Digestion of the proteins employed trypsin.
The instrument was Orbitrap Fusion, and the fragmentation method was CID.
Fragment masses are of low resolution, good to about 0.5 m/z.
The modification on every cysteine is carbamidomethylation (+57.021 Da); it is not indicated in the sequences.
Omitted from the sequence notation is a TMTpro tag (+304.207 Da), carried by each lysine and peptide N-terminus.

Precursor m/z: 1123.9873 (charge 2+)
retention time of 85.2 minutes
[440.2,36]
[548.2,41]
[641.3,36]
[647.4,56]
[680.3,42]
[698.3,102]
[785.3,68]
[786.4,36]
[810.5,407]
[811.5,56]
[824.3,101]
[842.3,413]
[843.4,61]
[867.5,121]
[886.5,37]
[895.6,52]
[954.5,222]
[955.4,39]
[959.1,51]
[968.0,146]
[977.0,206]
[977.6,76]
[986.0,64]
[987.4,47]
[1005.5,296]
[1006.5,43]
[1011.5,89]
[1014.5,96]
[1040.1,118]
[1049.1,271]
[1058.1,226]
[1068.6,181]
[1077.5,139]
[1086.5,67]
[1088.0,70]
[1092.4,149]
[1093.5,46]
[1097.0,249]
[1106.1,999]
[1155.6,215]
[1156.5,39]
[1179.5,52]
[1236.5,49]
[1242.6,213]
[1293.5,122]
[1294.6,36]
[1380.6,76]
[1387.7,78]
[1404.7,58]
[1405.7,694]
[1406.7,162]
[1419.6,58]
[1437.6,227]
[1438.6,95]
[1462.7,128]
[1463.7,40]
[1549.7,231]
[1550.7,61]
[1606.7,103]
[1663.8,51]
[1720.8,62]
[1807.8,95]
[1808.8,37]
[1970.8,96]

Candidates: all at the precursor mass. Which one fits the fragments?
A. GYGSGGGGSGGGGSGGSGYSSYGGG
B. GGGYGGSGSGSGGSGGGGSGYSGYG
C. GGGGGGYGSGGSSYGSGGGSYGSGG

C, peptide GGGGGGYGSGGSSYGSGGGSYGSGG.

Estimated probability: 0.99
Matched peaks:
y5: 440.2
y8: 641.3
b6: 647.4
y9-H2O: 680.3
y9: 698.3
y10: 785.3
y10 isotope: 786.4
b7: 810.5
b7 isotope: 811.5
y11-H2O: 824.3
y11: 842.3
y11 isotope: 843.4
b8: 867.5
b9: 954.5
b9 isotope: 955.4
y12-H2O: 987.4
y12: 1005.5
y12 isotope: 1006.5
b10: 1011.5
b11: 1068.6
y13: 1092.4
y13 isotope: 1093.5
b12: 1155.6
b12 isotope: 1156.5
y14: 1179.5
y15: 1236.5
b13: 1242.6
y16: 1293.5
y16 isotope: 1294.6
y17: 1380.6
b14-H2O: 1387.7
b14: 1405.7
b14 isotope: 1406.7
y18-H2O: 1419.6
y18: 1437.6
y18 isotope: 1438.6
b15: 1462.7
b15 isotope: 1463.7
b16: 1549.7
b16 isotope: 1550.7
b17: 1606.7
b18: 1663.8
b19: 1720.8
b20: 1807.8
b20 isotope: 1808.8
b21: 1970.8